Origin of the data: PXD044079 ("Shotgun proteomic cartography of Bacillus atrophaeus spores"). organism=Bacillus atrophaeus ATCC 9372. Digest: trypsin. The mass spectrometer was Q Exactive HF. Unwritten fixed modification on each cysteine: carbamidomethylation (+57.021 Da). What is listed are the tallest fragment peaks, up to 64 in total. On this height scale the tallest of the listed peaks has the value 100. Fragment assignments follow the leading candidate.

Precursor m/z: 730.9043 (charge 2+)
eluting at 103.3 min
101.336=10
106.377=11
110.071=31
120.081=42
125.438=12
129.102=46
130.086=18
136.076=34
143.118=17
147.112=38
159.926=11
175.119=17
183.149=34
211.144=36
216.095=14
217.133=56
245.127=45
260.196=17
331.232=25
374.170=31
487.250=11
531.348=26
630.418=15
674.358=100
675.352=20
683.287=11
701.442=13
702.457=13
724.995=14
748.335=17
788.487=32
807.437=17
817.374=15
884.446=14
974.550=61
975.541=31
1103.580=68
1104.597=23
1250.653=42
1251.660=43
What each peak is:
- y13++, 674.358
- y11+, 1103.580
- y10+, 974.550
- PF-CO internal, 217.133
- y1-H2O+, 129.102
- PF internal, 245.127
- y12+ 13C, 1251.660
- immonium F, 120.081
- y12+, 1250.653
- y1+, 147.112
- b2+, 211.144
- a2+, 183.149
- y8+, 788.487
- PFE internal, 374.170
- y5+, 531.348
- y3+, 331.232
- y1-NH3+, 130.086
- y2+, 260.196
- y6+, 630.418
- y7+, 701.442
- b4+, 487.250
Top hit: IPFEGESAVSIALK, 99%
Modifications: none; Molecular formula: C67H109N15O21; Theoretical neutral mass: 1459.7922 Da; Backbone bonds with an ion: 11 of 13; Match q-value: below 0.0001; Source protein: non-specific serine/threonine protein kinase (BATR1942_05680, A0ABM5LW62); Taxon: Bacillus atrophaeus